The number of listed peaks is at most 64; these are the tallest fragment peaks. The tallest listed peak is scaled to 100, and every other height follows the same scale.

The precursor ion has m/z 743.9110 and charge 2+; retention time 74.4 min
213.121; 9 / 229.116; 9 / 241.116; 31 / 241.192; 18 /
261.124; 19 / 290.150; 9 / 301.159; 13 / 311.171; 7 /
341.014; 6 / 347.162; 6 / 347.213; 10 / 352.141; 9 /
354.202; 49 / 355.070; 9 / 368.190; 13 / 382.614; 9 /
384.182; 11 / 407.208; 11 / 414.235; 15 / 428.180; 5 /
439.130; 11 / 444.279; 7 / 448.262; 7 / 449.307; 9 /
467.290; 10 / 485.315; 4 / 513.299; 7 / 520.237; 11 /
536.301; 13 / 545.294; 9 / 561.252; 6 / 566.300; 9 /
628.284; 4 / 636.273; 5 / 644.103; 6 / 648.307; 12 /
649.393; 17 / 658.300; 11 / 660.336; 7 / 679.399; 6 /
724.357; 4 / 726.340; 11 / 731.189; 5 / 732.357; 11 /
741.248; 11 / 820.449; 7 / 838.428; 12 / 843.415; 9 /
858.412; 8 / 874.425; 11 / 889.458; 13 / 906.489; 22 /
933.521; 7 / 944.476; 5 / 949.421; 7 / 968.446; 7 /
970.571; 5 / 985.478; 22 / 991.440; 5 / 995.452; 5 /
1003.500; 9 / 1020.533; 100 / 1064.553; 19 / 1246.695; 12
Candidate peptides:
1) (+26)-VDLLNQEIEFLK (prob. 0.90)
Precursor mass error: -0.3 ppm | Intensity explained: 40% | Protein match: Keratin, type II cytoskeletal 2 epidermal (KRT2, P35908) | Organism: Homo sapiens
What each peak is: a_2 = 213.12 | b_2 = 241.12 | b_3 = 354.20 | b_4 = 467.29 | y_4 = 536.30 | y_5 = 649.39 | b_7 = 838.43 | y_7-NH3 = 889.46 | y_7 = 906.49 | b_8-H2O = 933.52 | y_8-NH3 = 1003.50 | y_8 = 1020.53 | y_10 = 1246.70

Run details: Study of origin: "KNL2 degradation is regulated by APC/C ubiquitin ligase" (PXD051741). The sample was sourced from Arabidopsis thaliana. Conditions of this sample: extract: IgG bead affinity purification, in-gel tryptic digest. Peptides were generated by digestion with trypsin. The peptides were measured on maXis.